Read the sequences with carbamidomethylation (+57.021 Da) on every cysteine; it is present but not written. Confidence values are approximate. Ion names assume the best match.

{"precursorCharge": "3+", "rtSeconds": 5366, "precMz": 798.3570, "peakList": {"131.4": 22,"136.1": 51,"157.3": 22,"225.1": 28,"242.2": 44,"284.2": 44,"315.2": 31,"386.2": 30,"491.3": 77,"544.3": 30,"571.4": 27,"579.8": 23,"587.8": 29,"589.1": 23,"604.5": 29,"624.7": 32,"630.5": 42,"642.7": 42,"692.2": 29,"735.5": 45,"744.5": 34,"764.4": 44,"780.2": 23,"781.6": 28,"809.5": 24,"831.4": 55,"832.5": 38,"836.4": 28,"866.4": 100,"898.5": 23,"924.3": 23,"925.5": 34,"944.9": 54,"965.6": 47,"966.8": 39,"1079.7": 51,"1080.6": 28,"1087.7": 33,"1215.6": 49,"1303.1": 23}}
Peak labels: 491.3: y4; 604.5: y5; 735.5: y6; 866.4: y7; 965.6: y8; 1079.7: y9; 242.2: b2; 809.5: b6; 924.3: b7; 544.3: b8^2; 579.8: b9^2; 1215.6: b10; 764.4: b13^2; 136.1: imm Y; 1080.6: y9 M+1
Leading candidate: [+43.0058]-TPHDEWDYAGVNVMMLSEQK
Probability correct: 25%
Neutral mass: 2392.049 Da

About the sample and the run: In terms of species, the sample is from Methylorubrum extorquens PA1. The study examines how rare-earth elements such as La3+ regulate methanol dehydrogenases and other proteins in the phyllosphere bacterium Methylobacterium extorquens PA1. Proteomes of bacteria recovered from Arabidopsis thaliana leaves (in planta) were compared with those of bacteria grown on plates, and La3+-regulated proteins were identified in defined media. The sample: strain: PA1; material: bacterial cells. The peptides come from proteins digested with trypsin. The fragmentation method was HCD, and the measurements were made on Orbitrap Fusion. Low-resolution MS/MS; allow 0.5 m/z on fragment masses.